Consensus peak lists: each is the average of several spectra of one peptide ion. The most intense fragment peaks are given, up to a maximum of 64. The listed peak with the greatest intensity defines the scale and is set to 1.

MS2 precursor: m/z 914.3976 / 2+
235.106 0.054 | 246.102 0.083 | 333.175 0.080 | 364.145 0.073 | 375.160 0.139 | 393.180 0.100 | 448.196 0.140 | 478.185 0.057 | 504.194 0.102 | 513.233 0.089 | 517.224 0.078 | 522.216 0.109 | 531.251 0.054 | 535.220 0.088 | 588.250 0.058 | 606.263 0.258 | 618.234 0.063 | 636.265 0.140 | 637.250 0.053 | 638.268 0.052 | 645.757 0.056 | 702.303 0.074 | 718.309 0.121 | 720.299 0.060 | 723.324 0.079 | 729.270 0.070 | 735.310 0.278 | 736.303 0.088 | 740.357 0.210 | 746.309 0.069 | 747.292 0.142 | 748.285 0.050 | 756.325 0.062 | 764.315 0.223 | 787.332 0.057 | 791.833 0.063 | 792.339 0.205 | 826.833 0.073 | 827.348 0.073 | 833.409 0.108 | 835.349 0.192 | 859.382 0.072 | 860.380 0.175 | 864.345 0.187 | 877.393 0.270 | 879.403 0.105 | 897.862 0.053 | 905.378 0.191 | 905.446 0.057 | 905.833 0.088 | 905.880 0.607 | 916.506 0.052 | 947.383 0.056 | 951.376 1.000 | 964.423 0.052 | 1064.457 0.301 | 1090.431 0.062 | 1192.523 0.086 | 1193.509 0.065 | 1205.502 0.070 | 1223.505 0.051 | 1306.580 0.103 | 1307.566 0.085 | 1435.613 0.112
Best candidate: SASFENQLSEEASDADK
Match probability: 99%
PTMs: none
Molecular formula: C74H114N20O34
Calculated mass: 1826.7806 Da
Explained intensity: 79%
Order not shown by the fragments: S1-A2, A15-K17
Peak identities: 951.376 [y9] | 905.880 [prec-NH3^2] | 1064.457 [y10] | 735.310 [y7] | 877.393 [b8] | 606.263 [y6] | 764.315 [b7] | 835.349 [y15^2] | 905.378 [prec-H2O^2] | 864.345 [y8] | 860.380 [b8-NH3] | 747.292 [b7-NH3] | 448.196 [y4] | 636.265 [b6] | 375.160 [b4-H2O] | 718.309 [y13^2] | 1435.613 [y13] | 522.216 [b5] | 1306.580 [y12] | 504.194 [b5-H2O] | 393.180 [b4] | 535.220 [y5] | 736.303 [y7+i] | 1192.523 [y11] | 1307.566 [y12+i] | 246.102 [b3] | 333.175 [y3] | 517.224 [y5-H2O] | 364.145 [internal-SFE] | 826.833 [y15-NH3^2] | 827.348 [y15-NH3^2+i] | 859.382 [b8-H2O] | 1205.502 [b11-NH3] | 746.309 [b7-H2O] | 1193.509 [y11+i] | 618.234 [b6-H2O] | 791.833 [y14^2] | 588.250 [y6-H2O] | 478.185 [internal-SFEN] | 947.383 [b9-NH3] | 235.106 [internal-SF] | 964.423 [b9] | 748.285 [b7-NH3+i]

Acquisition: Origin (species): Zea mays. Fragmentation = CID.